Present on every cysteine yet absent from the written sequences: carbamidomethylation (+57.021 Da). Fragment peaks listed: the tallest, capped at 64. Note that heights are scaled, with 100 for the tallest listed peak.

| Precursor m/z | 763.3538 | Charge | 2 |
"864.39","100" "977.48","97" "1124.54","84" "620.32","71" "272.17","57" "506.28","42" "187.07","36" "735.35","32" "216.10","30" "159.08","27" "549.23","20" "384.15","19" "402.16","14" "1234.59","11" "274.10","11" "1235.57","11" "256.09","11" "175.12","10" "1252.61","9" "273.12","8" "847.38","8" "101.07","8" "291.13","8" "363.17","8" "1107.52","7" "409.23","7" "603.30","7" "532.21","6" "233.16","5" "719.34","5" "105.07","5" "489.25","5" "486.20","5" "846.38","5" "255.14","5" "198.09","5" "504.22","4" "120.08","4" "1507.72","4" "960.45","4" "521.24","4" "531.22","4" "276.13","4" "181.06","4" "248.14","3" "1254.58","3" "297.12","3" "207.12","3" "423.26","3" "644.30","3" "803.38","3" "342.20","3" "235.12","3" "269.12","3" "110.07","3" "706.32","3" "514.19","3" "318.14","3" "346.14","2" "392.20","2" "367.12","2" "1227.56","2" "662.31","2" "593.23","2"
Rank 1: DASQFIEDNPHPR
Probability: 0.99
Error: -1.8 ppm
Share of listed intensity explained: 88%
Bonds covered: 11 of 12
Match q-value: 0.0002
Residues the ladder does not order: D1-A2
Marked peaks:
  175.12 y1 +R
  272.17 y2 +P
  409.23 y3 +H
  506.28 y4 +P
  620.32 y5 +N
  735.35 y6 +D
  864.39 y7 +E
  977.48 y8 +I
  1124.54 y9 +F
  1252.61 y10 +Q
  187.07 b2 +DA
  274.10 b3 +S
  402.16 b4 +Q
  549.23 b5 +F
  662.31 b6 +I
  255.14 y2-NH3
  392.20 y3-NH3
  603.30 y5-NH3
  846.38 y7-H2O
  960.45 y8-NH3
  1107.52 y9-NH3
  1234.59 y10-H2O
  1235.57 y10-NH3
  256.09 b3-H2O
  384.15 b4-H2O
  531.22 b5-H2O
  644.30 b6-H2O
  159.08 a2
  521.24 a5
  198.09 int SQ-H2O
  207.12 int PH-CO
  216.10 int SQ
  235.12 int PH
  248.14 int QF-CO
  276.13 int QF
  363.17 int SQF
  101.07 immonium Q
  110.07 immonium H
  120.08 immonium F

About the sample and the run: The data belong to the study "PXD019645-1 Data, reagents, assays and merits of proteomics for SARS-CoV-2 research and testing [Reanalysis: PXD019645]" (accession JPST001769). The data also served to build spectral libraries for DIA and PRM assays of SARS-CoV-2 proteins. Protease: trypsin. Data were collected on Orbitrap Fusion Lumos.